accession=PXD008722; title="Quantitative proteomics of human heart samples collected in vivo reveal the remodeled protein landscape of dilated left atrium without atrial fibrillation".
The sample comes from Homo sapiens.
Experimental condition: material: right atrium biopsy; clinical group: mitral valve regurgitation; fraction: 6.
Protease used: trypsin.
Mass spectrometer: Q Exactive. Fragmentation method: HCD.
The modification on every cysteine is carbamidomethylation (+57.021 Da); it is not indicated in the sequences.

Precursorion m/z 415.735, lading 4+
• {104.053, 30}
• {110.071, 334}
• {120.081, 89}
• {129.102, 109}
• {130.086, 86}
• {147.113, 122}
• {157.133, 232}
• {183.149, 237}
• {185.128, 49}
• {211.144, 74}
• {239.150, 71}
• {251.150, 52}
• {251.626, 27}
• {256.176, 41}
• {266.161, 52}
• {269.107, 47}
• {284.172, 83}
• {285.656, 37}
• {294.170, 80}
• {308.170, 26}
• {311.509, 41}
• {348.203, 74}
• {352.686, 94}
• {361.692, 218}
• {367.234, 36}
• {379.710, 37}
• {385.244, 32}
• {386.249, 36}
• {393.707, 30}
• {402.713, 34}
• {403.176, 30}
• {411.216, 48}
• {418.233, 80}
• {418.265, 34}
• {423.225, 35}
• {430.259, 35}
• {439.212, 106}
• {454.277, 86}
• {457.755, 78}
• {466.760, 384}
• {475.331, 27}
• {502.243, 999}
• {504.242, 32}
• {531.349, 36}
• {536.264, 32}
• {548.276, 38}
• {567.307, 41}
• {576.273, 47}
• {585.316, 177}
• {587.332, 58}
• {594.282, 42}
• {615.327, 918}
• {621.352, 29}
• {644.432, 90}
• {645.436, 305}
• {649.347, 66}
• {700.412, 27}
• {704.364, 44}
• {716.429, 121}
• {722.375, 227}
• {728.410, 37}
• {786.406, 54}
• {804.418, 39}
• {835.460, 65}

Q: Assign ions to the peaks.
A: M immonium at 104.053, H immonium at 110.071, b2-NH3^2+ at 120.081, y1-H2O at 129.102, y1-NH3 at 130.086, y1 at 147.113, LP-CO internal at 183.149, LP internal at 211.144, b2-NH3 at 239.150, LH internal at 251.150, b4^2+ at 251.626, b2 at 256.176, y2-H2O at 266.161, HM internal at 269.107, y2 at 284.172, b5^2+ at 308.170, y8^3+ at 311.509, PLH internal at 348.203, y6^2+ at 361.692, RMD internal at 403.176, y7^2+ at 418.233, LHMG internal at 439.212, y4 at 454.277, y8^2+ at 466.760, b4 at 502.243, PLHMG internal at 536.264, y5 at 585.316, a5 at 587.332, b5 at 615.327, PLHMGL internal at 649.347, a6 at 700.412, y6 at 722.375, b6 at 728.410, y7 at 835.460

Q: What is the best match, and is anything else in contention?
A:
  VRMDLLPLHMGLHK (99%)

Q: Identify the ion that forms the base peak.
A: The signal at m/z 502.243 is annotated b4: the first 4 residues (VRMD), charge 1+.